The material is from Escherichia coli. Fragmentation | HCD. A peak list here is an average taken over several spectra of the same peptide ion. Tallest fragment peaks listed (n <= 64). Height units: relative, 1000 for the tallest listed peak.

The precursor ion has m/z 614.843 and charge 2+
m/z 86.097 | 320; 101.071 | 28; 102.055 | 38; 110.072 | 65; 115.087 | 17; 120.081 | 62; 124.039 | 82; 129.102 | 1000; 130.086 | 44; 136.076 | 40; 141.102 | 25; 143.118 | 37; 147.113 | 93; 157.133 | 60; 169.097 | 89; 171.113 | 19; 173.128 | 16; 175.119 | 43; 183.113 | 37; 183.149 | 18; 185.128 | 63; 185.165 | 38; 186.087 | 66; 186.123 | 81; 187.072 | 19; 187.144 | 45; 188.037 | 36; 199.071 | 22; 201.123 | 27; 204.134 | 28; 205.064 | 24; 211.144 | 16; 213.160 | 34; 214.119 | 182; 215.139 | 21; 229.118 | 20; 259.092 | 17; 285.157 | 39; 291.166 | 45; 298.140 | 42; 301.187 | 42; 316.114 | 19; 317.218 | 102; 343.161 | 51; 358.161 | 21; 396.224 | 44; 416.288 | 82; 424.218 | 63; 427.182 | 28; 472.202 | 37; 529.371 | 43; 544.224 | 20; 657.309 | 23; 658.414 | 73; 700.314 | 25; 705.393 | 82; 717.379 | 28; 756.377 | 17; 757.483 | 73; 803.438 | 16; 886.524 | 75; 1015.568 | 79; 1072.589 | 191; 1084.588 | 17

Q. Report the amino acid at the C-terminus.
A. Lysine, symbol K.

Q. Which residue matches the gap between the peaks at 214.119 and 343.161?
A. The observed gap, 129.042, agrees with the residue mass of glutamate (E), 129.043.

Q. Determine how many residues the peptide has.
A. Number of residues: 11.

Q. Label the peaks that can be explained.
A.
- immonium L/I, 86.097
- immonium E, 102.055
- a1, 129.102
- y1-17, 130.086
- GI-28 internal, 143.118
- y1, 147.113
- GI internal, 171.113
- IV-28 internal, 185.165
- a2, 186.123
- GE internal, 187.072
- EV-28 internal, 201.123
- IV internal, 213.160
- b2, 214.119
- EV internal, 229.118
- EE internal, 259.092
- GEE internal, 316.114
- y3, 317.218
- b3, 343.161
- EEV internal, 358.161
- y4, 416.288
- b4, 472.202
- y5, 529.371
- y6, 658.414
- b6, 700.314
- y7, 757.483
- y8, 886.524
- y9, 1015.568
- y10, 1072.589

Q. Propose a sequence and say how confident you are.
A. (cam)-VGEEVEIVGIK
Conf.: very strong

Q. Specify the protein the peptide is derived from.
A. Elongation factor Tu 2 (tufB, P0CE48), residues 239 to 249 (shared; other genes: 1).

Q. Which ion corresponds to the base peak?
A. m/z 129.102 represents a1, namely the first residue (V), charge 1+, minus CO.

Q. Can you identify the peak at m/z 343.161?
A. That's b3 at m/z 343.161, in other words the first 3 residues (VGE), charge 1+.